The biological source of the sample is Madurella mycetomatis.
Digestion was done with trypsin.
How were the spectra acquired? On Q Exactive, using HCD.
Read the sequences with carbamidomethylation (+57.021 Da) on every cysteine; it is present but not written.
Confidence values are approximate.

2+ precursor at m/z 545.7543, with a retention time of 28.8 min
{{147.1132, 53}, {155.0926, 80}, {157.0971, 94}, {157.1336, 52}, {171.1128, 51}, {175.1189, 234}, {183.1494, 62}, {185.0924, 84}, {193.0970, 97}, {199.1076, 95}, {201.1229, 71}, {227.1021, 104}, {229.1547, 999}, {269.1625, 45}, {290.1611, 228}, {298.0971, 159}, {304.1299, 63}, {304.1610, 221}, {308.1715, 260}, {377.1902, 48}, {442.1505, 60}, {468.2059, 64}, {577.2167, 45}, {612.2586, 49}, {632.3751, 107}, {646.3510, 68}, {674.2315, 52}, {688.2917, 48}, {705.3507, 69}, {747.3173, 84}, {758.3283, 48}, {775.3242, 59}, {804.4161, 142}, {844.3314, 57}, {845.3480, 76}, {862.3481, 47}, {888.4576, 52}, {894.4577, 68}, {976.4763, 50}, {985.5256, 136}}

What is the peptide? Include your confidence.
1) GIHCSGYSPL (confidence 0.99)

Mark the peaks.
y2 = 229.1547; b2 = 171.1128; b3 = 308.1715; b4 = 468.2059; b6 = 612.2586; b7 = 775.3242; b8 = 862.3481; b3-H2O = 290.1611; b8-H2O = 844.3314; int(SP-CO) = 157.0971; int(SP) = 185.0924; int(HC) = 298.0971; int(HCSG) = 442.1505

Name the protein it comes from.
Glycerol 2-dehydrogenase (NADP(+)) (MMYC01_204901, A0A175W6C4), residues 196 to 205.

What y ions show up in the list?
y2.

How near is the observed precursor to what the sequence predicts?
The error is +2.5 ppm relative to the theoretical m/z of 545.7529.